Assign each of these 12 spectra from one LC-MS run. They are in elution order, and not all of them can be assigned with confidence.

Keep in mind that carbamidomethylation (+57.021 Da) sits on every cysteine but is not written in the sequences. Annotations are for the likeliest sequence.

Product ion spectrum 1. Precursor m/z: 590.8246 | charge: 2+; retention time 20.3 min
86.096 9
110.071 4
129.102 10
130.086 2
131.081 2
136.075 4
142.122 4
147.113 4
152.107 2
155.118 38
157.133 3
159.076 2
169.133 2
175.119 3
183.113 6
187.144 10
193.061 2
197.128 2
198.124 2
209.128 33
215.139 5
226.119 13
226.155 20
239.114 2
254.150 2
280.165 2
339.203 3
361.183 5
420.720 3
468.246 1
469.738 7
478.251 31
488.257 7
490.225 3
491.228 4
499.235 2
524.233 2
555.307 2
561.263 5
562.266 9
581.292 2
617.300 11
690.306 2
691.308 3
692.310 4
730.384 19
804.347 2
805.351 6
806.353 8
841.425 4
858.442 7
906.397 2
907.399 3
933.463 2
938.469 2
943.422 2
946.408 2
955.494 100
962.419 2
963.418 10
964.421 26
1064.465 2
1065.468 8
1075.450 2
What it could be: no reliable match

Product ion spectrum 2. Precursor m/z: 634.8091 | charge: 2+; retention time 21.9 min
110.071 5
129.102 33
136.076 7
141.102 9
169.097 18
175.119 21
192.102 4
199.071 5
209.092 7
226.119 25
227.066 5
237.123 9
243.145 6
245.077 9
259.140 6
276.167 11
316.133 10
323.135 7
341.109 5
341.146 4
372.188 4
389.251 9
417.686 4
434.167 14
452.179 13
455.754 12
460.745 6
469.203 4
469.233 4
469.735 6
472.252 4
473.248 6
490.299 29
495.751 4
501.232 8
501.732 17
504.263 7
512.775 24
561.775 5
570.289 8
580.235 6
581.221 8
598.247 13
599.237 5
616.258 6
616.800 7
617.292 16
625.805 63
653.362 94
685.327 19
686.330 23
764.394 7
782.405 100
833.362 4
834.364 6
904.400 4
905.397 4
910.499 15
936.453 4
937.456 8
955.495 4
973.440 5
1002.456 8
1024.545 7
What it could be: no confident match

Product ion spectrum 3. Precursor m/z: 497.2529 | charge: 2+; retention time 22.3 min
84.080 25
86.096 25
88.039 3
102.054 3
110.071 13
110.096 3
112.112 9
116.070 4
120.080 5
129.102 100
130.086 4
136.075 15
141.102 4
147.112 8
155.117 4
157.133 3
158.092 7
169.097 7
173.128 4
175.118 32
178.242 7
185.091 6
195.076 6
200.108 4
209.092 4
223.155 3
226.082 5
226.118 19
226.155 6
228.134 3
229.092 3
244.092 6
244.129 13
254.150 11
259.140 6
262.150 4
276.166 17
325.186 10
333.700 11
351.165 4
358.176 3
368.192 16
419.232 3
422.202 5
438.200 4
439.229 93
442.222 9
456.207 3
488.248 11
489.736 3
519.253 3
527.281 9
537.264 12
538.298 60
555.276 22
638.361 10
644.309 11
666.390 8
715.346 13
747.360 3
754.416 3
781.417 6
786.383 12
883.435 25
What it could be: unidentified

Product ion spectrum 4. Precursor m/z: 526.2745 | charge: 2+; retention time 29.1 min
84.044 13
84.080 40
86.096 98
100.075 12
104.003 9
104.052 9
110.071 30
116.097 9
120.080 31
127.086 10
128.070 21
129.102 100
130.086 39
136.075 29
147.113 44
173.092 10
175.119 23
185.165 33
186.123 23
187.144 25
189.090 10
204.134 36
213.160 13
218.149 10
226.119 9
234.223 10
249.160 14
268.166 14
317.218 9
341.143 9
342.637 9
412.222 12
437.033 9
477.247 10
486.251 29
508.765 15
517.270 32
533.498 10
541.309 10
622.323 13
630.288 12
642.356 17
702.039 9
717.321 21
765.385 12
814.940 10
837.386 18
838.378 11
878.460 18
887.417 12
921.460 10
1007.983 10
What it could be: no peptide assigned

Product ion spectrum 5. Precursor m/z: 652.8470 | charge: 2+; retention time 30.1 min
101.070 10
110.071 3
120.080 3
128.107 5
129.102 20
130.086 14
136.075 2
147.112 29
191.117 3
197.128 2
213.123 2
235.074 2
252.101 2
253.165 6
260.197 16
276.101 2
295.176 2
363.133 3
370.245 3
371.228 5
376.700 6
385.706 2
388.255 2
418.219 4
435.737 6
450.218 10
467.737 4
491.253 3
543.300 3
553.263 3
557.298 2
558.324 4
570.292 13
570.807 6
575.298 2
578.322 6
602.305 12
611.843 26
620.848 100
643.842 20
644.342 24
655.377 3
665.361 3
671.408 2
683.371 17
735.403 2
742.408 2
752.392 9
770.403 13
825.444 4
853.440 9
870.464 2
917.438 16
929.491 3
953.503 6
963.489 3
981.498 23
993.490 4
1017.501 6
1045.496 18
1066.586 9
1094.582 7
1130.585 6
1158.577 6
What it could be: no reliable match

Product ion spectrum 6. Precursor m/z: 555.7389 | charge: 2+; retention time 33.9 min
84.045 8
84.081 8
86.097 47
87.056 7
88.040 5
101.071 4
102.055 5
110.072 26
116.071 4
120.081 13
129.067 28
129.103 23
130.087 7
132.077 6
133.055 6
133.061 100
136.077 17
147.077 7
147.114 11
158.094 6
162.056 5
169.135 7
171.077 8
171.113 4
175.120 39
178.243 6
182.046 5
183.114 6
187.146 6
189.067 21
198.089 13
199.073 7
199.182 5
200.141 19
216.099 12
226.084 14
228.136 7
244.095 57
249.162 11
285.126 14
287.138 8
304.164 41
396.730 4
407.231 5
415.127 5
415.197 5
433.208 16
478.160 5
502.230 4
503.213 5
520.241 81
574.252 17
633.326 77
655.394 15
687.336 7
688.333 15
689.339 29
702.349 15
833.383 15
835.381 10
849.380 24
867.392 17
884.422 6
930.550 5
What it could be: unassigned

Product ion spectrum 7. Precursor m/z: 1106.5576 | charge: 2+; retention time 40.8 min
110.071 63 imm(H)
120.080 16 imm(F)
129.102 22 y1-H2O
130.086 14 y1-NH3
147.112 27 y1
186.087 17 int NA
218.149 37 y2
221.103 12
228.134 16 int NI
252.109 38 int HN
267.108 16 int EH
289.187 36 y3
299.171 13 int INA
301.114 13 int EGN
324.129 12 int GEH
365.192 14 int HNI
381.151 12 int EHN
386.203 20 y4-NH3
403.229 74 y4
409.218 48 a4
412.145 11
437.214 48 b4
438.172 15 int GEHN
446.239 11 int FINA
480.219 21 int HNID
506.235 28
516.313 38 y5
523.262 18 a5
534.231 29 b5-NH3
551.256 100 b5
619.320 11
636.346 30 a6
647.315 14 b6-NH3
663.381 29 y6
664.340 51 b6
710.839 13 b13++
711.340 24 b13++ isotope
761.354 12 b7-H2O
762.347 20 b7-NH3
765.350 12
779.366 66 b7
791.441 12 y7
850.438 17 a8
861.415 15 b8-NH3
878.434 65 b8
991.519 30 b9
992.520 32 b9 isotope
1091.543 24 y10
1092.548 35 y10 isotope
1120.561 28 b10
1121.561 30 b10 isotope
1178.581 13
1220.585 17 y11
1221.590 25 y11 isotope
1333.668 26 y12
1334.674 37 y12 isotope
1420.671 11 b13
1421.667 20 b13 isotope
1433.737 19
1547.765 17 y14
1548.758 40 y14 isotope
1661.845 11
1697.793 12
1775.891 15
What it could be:
#1 LGEHNIDVLEGNEQFINAAK as its M+1 isotope, probable

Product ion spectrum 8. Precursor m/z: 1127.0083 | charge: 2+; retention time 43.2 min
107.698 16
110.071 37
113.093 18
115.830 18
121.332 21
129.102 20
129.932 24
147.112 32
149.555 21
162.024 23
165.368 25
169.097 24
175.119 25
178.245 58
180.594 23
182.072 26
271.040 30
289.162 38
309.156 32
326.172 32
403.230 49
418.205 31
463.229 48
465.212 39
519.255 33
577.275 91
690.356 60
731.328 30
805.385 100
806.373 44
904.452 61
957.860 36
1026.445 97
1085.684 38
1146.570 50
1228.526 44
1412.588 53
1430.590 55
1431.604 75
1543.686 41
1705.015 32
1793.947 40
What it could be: not identified

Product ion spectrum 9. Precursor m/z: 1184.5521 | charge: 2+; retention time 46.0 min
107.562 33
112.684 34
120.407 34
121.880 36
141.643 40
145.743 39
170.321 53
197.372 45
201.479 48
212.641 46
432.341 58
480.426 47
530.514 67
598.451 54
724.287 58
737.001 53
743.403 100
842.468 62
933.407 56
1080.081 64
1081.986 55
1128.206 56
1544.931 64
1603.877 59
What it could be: no peptide assigned

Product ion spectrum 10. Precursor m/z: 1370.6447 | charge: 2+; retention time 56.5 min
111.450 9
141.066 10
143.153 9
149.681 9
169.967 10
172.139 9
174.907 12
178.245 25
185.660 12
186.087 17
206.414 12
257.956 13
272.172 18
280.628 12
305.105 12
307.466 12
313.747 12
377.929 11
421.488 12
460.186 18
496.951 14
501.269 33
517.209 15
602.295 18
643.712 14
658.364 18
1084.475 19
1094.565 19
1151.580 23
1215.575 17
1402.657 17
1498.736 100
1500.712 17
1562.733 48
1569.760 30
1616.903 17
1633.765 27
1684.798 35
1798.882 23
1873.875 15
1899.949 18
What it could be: none found

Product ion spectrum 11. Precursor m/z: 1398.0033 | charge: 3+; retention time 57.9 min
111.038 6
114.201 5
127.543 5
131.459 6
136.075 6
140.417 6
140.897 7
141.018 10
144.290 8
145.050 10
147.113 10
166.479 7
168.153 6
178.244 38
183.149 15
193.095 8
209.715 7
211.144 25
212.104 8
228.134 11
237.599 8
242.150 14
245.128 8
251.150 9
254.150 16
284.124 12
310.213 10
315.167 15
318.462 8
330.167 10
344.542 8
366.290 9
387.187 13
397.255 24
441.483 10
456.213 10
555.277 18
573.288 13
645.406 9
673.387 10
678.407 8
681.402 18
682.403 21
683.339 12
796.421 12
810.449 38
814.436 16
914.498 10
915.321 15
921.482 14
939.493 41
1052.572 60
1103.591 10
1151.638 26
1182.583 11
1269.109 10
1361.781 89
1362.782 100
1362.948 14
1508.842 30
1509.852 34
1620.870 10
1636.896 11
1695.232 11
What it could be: no peptide assigned

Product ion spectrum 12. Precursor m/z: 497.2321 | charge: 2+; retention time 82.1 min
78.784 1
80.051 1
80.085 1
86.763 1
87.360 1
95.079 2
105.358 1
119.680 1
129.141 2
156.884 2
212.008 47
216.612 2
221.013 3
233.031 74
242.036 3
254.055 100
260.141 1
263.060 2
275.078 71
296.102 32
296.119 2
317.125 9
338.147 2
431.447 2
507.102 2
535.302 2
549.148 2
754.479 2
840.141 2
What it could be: not identified

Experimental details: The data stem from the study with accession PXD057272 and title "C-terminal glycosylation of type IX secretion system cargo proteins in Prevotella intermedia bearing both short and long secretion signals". Sampled organism(s): Prevotella intermedia ATCC 25611 = DSM 20706. The study characterises C-terminal glycosylation and signal cleavage of type IX secretion system cargo proteins in Prevotella intermedia, which carry short or long C-terminal signal domains. Membrane and outer membrane vesicle fractions were partially deglycosylated, separated by SDS-PAGE into gel segments and analysed by LC-MS/MS; culture fluid proteins below 10 kDa were analysed to locate cleavage sites. Sample conditions: strain: ATCC 25611; medium: brain-heart infusion and tryptic soy broth with hemin, vitamin K and cysteine; time: 24 h growth. The sample was digested using trypsin. Spectra were acquired on Orbitrap Fusion Lumos.